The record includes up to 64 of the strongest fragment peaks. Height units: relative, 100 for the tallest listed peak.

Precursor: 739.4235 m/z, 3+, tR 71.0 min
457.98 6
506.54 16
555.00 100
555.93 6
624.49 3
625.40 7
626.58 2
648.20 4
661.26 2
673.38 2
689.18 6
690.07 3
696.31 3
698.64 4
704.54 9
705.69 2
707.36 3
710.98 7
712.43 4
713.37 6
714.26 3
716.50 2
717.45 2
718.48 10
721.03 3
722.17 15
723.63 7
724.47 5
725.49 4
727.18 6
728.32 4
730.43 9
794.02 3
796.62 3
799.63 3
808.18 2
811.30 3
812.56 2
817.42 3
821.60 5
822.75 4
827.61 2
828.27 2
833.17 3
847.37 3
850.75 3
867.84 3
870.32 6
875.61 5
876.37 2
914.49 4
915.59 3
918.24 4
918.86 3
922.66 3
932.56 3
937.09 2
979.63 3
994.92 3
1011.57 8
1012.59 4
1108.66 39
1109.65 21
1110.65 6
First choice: LRLEIPVTGEPPPK[Carbamidomethyl]AIWSR (tentative)
Neutral mass: 2215.249 Da
Peak labels: 506.54 (y8++), 555.00 (y9++ or b10++), 625.40 (b5), 626.58 (b5 isotope), 704.54 (b6-H2O), 705.69 (b6-H2O isotope), 817.42 (y6), 821.60 (b7), 914.49 (y7), 915.59 (y7 isotope), 922.66 (b8), 979.63 (b9), 1011.57 (y8), 1108.66 (y9 or b10)

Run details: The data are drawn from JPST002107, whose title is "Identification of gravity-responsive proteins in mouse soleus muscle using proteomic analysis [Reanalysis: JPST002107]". Sample species: Mus musculus. Sample details: strain: C57BL/6J; material: soleus muscle; treatment: hindlimb unloading. Protease: trypsin. Instrument: LTQ Orbitrap Elite. Low-resolution MS/MS; allow 0.5 m/z on fragment masses.